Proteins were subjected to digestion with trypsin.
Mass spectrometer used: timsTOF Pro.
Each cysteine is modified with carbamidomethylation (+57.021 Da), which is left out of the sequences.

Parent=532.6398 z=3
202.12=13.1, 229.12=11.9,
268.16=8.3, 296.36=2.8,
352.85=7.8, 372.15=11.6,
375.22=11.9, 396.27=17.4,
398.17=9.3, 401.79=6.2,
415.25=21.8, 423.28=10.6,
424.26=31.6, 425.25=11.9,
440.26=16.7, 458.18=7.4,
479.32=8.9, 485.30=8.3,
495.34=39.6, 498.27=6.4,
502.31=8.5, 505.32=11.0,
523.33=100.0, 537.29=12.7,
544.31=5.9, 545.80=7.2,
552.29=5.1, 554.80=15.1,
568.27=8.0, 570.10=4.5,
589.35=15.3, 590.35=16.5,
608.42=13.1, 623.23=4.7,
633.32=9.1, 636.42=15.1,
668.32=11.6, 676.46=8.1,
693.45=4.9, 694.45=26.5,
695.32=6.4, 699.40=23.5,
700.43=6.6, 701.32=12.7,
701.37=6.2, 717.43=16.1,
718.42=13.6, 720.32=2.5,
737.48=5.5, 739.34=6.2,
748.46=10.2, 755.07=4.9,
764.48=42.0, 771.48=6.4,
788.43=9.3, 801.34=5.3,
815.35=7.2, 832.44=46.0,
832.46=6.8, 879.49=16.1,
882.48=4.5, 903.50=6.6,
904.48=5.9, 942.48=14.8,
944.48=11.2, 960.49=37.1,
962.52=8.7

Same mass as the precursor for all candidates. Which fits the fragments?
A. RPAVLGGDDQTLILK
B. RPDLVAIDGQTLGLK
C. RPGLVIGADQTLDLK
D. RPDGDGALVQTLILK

C
b and y ion matches: 1 for A, 0 for B, 14 for C and 0 for D.

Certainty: 0.99
Ion assignments: internal-LD at 229.12, internal-PGL at 268.16, y3 at 375.22, a4 at 396.27, b4 at 424.26, b9++ at 440.26, a5 at 495.34, b5-H2O at 505.32, b5 at 523.33, y10++ at 537.29, b11-H2O++ at 545.80, b11++ at 554.80, y5 at 589.35, a6 at 608.42, b6 at 636.42, b7 at 693.45, y6-H2O at 699.40, y6 at 717.43, b8 at 764.48, y7 at 832.44, b9 at 879.49, y9-H2O at 942.48, y9 at 960.49